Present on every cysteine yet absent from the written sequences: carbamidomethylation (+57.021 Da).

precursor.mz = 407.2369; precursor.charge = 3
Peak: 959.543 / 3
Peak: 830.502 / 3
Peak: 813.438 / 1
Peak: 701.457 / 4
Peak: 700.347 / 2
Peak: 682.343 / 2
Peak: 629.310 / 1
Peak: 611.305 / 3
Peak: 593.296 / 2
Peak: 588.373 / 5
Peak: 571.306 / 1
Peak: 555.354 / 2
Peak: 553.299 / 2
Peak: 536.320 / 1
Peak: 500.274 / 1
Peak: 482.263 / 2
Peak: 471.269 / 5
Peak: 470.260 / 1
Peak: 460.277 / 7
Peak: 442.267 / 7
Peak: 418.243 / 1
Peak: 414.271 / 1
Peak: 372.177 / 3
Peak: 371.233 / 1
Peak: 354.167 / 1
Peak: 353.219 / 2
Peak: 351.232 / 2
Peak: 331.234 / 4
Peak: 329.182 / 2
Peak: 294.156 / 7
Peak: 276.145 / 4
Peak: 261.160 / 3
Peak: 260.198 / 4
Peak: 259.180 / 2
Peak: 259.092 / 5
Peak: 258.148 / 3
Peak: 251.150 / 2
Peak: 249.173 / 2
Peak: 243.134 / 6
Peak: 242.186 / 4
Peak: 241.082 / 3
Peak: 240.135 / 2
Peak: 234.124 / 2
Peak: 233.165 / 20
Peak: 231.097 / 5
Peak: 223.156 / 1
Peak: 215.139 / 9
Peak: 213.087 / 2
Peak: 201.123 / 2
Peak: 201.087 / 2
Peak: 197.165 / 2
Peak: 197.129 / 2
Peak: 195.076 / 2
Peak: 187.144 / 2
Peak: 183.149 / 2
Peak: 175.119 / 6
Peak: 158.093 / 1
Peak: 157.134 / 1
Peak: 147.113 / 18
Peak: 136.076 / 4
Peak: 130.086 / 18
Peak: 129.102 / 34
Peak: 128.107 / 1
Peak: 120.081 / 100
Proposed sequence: FIEELKEALK 0.99
Mods: none; Molecular formula: C57H94N12O17; Theoretical neutral mass: 1218.6860 Da; Mass error: +2.4 ppm; Explained intensity: 79%; Bonds covered: 8 of 9; Species: Treponema denticola; Neutral mass: 1218.689 Da
Explained peaks: F immonium at 120.081, y1-H2O at 129.102, y1-NH3 at 130.086, y1 at 147.113, internal EA at 201.087, internal IE-CO at 215.139, internal EE-CO at 231.097, a2 at 233.165, internal EE-H2O at 241.082, y2-H2O at 242.186, internal IE at 243.134, internal EE at 259.092, y2 at 260.198, b2 at 261.160, internal KEA at 329.182, y3 at 331.234, y6++ at 351.232, internal ELK-H2O at 353.219, internal IEE-H2O at 354.167, internal ELK at 371.233, internal IEE at 372.177, y4-H2O at 442.267, y4 at 460.277, y8-H2O++ at 471.269, internal EELK at 500.274, y5 at 588.373, y6 at 701.457, y7 at 830.502, y8 at 959.543

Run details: Taxonomy: Treponema denticola ATCC 35405. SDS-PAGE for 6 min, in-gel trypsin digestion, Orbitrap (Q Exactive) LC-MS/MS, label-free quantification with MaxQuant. Recorded for this sample: strain: ATCC 35405. The protease here was trypsin. How were the spectra acquired? On Q Exactive, using HCD.